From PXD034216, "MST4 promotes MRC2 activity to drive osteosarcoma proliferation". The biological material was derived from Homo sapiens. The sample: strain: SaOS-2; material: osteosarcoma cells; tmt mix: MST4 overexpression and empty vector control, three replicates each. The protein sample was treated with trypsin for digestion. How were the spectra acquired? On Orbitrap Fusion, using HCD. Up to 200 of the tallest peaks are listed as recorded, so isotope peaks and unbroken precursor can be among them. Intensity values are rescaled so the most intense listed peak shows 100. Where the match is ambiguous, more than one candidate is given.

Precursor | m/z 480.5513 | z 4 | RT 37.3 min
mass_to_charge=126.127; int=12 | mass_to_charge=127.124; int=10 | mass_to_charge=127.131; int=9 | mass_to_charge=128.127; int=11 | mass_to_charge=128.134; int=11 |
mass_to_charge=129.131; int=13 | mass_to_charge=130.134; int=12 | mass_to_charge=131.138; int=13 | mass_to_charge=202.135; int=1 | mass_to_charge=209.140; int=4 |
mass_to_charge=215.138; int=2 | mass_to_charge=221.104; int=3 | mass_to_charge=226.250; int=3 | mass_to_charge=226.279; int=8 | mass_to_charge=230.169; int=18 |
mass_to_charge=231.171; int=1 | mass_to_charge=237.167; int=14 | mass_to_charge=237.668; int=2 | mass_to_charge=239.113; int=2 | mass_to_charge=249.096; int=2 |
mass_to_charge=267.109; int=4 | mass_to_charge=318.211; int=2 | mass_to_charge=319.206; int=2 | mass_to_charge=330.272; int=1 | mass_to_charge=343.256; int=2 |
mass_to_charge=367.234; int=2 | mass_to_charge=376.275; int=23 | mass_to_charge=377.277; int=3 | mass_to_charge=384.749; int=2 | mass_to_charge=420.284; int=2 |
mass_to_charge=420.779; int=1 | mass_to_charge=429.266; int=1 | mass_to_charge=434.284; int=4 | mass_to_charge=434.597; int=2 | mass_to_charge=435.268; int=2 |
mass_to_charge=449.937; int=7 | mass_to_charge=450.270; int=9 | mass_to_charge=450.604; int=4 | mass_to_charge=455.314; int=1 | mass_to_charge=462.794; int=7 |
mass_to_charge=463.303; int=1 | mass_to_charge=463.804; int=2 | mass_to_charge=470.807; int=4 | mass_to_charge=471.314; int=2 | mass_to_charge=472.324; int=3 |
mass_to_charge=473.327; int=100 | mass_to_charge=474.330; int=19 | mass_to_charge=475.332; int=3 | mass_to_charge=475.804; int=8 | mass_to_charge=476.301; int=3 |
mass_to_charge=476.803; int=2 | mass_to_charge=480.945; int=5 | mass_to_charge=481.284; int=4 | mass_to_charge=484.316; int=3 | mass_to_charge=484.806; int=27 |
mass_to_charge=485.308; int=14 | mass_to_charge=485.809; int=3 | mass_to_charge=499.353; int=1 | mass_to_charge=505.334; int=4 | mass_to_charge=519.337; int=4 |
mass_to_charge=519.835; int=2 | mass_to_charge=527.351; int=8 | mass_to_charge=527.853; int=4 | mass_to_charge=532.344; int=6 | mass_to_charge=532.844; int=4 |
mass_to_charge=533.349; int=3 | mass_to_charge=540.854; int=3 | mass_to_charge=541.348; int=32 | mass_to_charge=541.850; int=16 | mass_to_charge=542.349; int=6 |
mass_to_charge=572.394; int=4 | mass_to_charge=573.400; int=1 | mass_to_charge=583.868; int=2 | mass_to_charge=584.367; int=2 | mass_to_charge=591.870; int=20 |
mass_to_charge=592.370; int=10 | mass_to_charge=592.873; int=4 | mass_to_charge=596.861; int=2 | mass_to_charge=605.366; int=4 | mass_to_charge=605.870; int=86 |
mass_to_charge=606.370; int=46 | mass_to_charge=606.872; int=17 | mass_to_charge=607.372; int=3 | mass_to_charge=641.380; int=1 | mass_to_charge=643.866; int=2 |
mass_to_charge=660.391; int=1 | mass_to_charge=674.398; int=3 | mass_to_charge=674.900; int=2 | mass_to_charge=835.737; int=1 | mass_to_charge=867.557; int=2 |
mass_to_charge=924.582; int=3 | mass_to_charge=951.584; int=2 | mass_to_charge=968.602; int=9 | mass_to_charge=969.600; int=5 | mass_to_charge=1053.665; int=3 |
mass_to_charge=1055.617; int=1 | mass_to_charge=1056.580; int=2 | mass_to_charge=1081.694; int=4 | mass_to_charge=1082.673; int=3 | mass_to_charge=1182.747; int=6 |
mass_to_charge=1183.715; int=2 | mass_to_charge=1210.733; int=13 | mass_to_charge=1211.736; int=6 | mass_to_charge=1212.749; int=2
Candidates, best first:
1. [+229.1629]-IRPTAVTLEHVPK[+229.1629] 0.99
Modified residues: a TMT 6/10/11-plex tag on the N-terminus and a TMT 6/10/11-plex tag on K13 | Monoisotopic mass: 1918.1770 Da | Mass error: -0.5 ppm | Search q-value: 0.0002 | Source protein: SUN domain-containing protein 2 (SUN2, Q9UH99) | Position in protein: 619-631 | Taxon: Homo sapiens | Precursor neutral mass: 1918.176 Da | Order not fixed by the main ion series: P3-A5
Identified fragments: reporter ion = 126.127, reporter ion = 127.124, reporter ion = 127.131, reporter ion = 128.127, reporter ion = 128.134, reporter ion = 129.131, reporter ion = 130.134, reporter ion = 131.138, int TL = 215.138, tag ion = 230.169, tag ion+i = 231.171, y2(2+) = 237.167, y2(2+)+i = 237.668, int EH-CO = 239.113, int EH-H2O = 249.096, int EH = 267.109, b1 = 343.256, y1 = 376.275, y1+i = 377.277, b5(2+) = 384.749, b6(2+) = 434.284, b10(3+) = 449.937, b10(3+)+i = 450.270, b10(3+)+2i = 450.604, y2-H2O = 455.314, y2 = 473.327, y2+i = 474.330, y2+2i = 475.332, b7-H2O(2+) = 475.804, b7(2+) = 484.806, b7(2+)+i = 485.308, b7(2+)+2i = 485.809, b2 = 499.353, b8-H2O(2+) = 532.344, b8-H2O(2+)+i = 532.844, b8-H2O(2+)+2i = 533.349, b8(2+) = 541.348, b8(2+)+i = 541.850, b8(2+)+2i = 542.349, y3 = 572.394, y3+i = 573.400, b9-H2O(2+) = 596.861, b9(2+) = 605.870, b9(2+)+i = 606.370, b9(2+)+2i = 606.872, b9(2+)+3i = 607.372, b10(2+) = 674.398, b10(2+)+i = 674.900, b6 = 867.557, y6 = 951.584, b7 = 968.602, b7+i = 969.600, b8 = 1081.694, b9 = 1210.733, b9+i = 1211.736, b9+2i = 1212.749